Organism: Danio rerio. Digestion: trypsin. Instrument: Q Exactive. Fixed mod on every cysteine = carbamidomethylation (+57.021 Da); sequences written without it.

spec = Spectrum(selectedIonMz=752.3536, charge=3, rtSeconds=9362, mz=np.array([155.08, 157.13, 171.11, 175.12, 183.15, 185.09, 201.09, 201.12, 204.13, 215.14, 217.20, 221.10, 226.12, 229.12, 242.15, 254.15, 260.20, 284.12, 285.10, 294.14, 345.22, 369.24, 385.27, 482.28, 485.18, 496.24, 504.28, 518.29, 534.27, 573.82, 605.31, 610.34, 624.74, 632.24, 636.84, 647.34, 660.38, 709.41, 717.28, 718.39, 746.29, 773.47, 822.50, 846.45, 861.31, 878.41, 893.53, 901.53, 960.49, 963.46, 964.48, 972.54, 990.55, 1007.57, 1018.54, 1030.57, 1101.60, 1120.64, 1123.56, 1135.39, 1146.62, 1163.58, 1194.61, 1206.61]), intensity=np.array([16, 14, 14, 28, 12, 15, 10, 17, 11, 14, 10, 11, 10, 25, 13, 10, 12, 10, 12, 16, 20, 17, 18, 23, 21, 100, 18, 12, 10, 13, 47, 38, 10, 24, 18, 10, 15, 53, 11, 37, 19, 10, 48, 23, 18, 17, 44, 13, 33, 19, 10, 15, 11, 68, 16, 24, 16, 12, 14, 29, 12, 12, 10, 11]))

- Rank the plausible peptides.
  #1 HM[Oxidation]EAFNDCNLNALVQHGLR (secure)

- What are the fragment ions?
  175.12 -> y1; 345.22 -> y3; 482.28 -> y4; 610.34 -> y5; 709.41 -> y6; 822.50 -> y7; 893.53 -> y8; 1007.57 -> y9; 504.28 -> y9(2+); 285.10 -> b2; 485.18 -> b4; 632.24 -> b5; 746.29 -> b6; 1135.39 -> b9; 624.74 -> b10(2+); 717.28 -> b12(2+); 990.55 -> y9-NH3; 221.10 -> b2-CH4SO